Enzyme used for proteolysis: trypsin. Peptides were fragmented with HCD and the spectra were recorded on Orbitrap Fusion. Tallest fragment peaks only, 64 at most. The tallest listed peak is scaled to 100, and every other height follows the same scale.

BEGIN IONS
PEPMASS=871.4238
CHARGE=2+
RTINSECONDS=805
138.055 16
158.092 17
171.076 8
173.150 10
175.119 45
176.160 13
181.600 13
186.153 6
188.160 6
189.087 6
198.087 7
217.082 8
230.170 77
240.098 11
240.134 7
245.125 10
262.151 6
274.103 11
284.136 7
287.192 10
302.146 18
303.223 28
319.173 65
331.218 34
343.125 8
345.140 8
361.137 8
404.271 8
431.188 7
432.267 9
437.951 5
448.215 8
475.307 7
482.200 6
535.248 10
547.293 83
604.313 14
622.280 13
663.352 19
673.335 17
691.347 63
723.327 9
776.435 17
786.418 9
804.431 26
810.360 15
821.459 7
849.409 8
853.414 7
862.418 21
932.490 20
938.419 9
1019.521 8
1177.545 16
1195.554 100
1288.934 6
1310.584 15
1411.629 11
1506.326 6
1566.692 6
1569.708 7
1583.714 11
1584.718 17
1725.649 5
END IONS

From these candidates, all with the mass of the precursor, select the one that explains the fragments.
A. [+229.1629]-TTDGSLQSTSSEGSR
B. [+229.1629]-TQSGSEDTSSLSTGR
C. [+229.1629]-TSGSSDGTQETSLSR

Selected: A, [+229.1629]-TTDGSLQSTSSEGSR. How many b and y ions does each candidate match? 20 for A, 3 for B and 4 for C.

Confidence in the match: confident, 99%
Annotated peaks:
mz,ion
175.119,y1
262.151,y2
319.173,y3
448.215,y4
535.248,y5
622.280,y6
723.327,y7
810.360,y8
938.419,y9
1195.554,y12
1310.584,y13
1411.629,y14
331.218,b1
432.267,b2
547.293,b3
604.313,b4
691.347,b5
804.431,b6
932.490,b7
1019.521,b8
158.092,y1-17
245.125,y2-17
302.146,y3-17
431.188,y4-17
1177.545,y12-18
673.335,b5-18
786.418,b6-18
303.223,a1
404.271,a2
663.352,a5
776.435,a6
862.418,parent-18^2
171.076,internal-ST-18
189.087,internal-ST
217.082,internal-TD
274.103,internal-TDG
361.137,internal-TDGS
230.170,intact tag